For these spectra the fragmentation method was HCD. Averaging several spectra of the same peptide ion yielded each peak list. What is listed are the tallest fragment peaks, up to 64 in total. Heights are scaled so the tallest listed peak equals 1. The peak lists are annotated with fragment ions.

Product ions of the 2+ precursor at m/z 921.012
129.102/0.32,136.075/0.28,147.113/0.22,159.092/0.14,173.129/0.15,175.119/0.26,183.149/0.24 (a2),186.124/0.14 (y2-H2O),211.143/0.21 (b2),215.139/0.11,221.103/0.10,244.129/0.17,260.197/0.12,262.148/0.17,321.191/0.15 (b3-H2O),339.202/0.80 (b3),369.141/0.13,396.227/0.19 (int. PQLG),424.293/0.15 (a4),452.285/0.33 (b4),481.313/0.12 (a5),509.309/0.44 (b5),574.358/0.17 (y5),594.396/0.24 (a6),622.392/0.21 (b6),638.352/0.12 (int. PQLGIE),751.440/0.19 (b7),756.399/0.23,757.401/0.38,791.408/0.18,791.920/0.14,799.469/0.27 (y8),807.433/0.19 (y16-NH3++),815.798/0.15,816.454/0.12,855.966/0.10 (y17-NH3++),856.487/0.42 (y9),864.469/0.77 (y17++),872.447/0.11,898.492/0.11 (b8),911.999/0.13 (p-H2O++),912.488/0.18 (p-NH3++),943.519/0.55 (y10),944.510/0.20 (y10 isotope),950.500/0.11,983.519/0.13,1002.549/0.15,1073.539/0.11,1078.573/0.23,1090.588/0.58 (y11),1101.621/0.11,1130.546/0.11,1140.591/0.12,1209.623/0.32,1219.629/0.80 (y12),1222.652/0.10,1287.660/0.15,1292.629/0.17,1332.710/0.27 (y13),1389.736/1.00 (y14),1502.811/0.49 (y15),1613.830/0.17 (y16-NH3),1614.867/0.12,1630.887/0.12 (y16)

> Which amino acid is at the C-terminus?
The residue is glycine (G).

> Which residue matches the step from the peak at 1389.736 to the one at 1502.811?
It works out to 113.075, which fits leucine or isoleucine (L/I) (residue mass 113.084).

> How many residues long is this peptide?
Residues: 18.

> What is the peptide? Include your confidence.
LPQLGIEFSGPGAKELKG (prob. 0.99)

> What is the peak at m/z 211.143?
mz=211.143; ion=b2; description=the first 2 residues (LP), charge 1+

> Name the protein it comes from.
Stringent starvation protein A (sspA, P0ACA3), residues 168 to 185.

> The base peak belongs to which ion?
m/z 1389.736 is labelled y14, which refers to the last 14 residues (GIEFSGPGAKELKG), charge 1+.